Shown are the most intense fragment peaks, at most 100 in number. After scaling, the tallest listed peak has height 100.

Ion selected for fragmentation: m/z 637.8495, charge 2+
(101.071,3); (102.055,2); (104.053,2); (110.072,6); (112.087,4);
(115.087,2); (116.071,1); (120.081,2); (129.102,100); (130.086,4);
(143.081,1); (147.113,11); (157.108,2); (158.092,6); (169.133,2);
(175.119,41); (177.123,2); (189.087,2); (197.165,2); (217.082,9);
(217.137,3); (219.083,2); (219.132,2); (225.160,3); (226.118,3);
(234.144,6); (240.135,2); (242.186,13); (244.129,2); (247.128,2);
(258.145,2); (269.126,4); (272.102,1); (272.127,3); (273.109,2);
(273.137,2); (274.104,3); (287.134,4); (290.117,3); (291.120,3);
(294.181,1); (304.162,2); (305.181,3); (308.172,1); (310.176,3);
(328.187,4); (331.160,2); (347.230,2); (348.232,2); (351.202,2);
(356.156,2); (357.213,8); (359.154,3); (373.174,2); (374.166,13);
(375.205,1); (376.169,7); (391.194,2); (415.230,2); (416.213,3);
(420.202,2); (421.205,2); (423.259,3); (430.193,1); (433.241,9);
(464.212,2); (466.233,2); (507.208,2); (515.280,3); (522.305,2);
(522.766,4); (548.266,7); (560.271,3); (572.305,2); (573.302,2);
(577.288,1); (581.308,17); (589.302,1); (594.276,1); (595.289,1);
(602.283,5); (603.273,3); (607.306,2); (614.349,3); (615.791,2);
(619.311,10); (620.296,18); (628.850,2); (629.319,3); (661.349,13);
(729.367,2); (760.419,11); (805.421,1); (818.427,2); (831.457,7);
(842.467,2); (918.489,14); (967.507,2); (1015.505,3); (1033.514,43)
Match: LKDSAVLDQSAK (confidence 0.99)
Mods: none
Elemental formula: C54H95N15O20
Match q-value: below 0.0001
Observed mass: 1273.684 Da
Peak annotations: 101.07 = imm. Q, 129.10 = y(1)-H2O, 130.09 = y(1)-NH3, 147.11 = y(1), 225.16 = b(2)-NH3, 240.14 = internal-SAV-H2O, 242.19 = b(2), 258.15 = internal-SAV, 269.13 = internal-QSA-H2O, 274.10 = internal-DSA, 287.13 = internal-QSA, 305.18 = y(3), 328.19 = internal-VLD, 331.16 = internal-KDS, 357.21 = b(3), 373.17 = internal-DSAV, 415.23 = y(4)-H2O, 416.21 = y(4)-NH3, 433.24 = y(4), 515.28 = b(5), 548.27 = y(5), 572.31 = y(11)-H2O²⁺, 581.31 = y(11)²⁺, 614.35 = b(6), 628.85 = parent-H2O²⁺, 661.35 = y(6), 760.42 = y(7), 831.46 = y(8), 842.47 = b(8), 918.49 = y(9), 1015.51 = y(10)-H2O, 1033.51 = y(10)

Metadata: Species in the dataset: Homo sapiens and Mus musculus. Cleaved with trypsin. The data come from Q Exactive.